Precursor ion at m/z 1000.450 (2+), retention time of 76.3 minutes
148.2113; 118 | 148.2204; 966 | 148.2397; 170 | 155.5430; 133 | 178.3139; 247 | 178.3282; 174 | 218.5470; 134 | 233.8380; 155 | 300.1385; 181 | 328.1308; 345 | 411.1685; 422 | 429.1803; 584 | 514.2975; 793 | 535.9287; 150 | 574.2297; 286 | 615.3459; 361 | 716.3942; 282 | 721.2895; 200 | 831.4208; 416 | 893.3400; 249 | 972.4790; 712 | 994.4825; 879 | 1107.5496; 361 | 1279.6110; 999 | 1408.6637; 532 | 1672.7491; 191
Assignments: 1279.6110: y(11)+; 994.4825: y(8)+; 514.2975: y(4)+; 429.1803: b(3)+; 1408.6637: y(12)+; 411.1685: b(3)-H2O+; 831.4208: y(7)+; 1107.5496: y(9)+; 615.3459: y(5)+; 328.1308: b(2)+; 574.2297: b(4)-H2O+; 716.3942: y(6)+; 893.3400: b(7)+; 721.2895: b(5)+; 1672.7491: y(14)+; 300.1385: a(2)+
Peptide candidates:
#1 C(nem)VTYEGDIYDTTPELR | 0.99
Modifications: N-ethylmaleimide on C1
Monoisotopic mass: 1998.8881 Da
Share of listed intensity explained: 71%
Backbone bonds with an ion: 10 of 15
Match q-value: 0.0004
Neutral mass: 1998.885 Da

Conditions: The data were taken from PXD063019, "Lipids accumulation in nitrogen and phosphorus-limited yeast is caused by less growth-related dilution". The study's record names Yarrowia lipolytica and Rhodotorula toruloides. Sample details: strain: IFO0880; material: cells; method: label-free data-dependent acquisition, Orbitrap Fusion Lumos. Proteins were proteolysed with trypsin. Frag. method: HCD.